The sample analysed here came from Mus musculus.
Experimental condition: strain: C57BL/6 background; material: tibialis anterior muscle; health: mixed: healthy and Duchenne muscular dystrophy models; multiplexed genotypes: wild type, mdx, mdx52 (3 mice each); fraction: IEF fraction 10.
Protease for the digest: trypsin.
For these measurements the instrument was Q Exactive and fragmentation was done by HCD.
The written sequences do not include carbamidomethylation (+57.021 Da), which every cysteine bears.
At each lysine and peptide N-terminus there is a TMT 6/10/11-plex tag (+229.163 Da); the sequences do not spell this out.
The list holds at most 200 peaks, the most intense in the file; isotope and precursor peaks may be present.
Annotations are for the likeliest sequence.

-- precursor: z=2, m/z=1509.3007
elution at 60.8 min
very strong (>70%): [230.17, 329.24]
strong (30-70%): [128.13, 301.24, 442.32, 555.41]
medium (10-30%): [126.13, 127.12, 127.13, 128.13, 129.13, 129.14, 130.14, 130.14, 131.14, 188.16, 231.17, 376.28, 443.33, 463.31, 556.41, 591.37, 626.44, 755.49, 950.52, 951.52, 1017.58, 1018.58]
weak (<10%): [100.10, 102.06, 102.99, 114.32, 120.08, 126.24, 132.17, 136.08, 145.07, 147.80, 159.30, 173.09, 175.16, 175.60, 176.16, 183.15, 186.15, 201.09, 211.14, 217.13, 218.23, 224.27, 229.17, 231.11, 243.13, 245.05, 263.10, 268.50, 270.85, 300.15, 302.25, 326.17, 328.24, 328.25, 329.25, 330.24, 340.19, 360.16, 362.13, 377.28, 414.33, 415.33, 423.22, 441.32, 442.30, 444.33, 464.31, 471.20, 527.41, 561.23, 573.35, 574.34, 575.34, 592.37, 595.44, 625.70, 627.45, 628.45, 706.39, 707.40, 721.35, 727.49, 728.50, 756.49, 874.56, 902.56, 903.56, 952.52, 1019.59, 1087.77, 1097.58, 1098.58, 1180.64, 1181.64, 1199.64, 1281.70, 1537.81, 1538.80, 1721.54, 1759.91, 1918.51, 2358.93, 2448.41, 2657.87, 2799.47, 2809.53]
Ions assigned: imm. E = 102.06; imm. F = 120.08; tag reporter = 126.13; tag reporter = 127.12; tag reporter = 127.13; tag reporter = 128.13; tag reporter = 128.13; tag reporter = 129.13; tag reporter = 129.14; tag reporter = 130.14; tag reporter = 130.14; tag reporter = 131.14; imm. Y = 136.08; int. TA = 173.09; int. PL-CO = 183.15; int. AE = 201.09; int. PL = 211.14; intact tag = 230.17; intact tag 13C = 231.17; int. LE = 243.13; int. FD = 263.10; a1 = 301.24; a1 13C = 302.25; b1 = 329.24; b1 13C = 330.24; int. PLE = 340.19; int. PFD = 360.16; y1 = 376.28; y1 13C = 377.28; a2 = 414.33; a2 13C = 415.33; b2 = 442.32; b2 13C = 443.33; b2 13C2 = 444.33; y2 = 463.31; y2 13C = 464.31; a3 = 527.41; b3 = 555.41; b3 13C = 556.41; y3-H2O = 573.35; y3-NH3 = 574.34; y3-NH3 13C = 575.34; y3 = 591.37; y3 13C = 592.37; b4 = 626.44; b4 13C = 627.45; b4 13C2 = 628.45; y4 = 706.39; y4 13C = 707.40; a5 = 727.49; a5 13C = 728.50; b5 = 755.49; b5 13C = 756.49; a6 = 874.56; b6 = 902.56; b6 13C = 903.56; y6 = 950.52; y6 13C = 951.52; y6 13C2 = 952.52; b7 = 1017.58; b7 13C = 1018.58; b7 13C2 = 1019.59; y7 = 1097.58; y7 13C = 1098.58; b8 = 1180.64; b8 13C = 1181.64; b9 = 1281.70; y11 = 1537.81; y11 13C = 1538.80
What it could be:
  VILAEFDYTAQPLETFPFDQSK | 99%
Formula: C136[13C]8H215N27[15N]2O41; Matched intensity: 92%; Taxon: Mus musculus; Measured neutral mass: 3016.587 Da; Order taken from the database: A10-Q11, P12-T15, P17-F18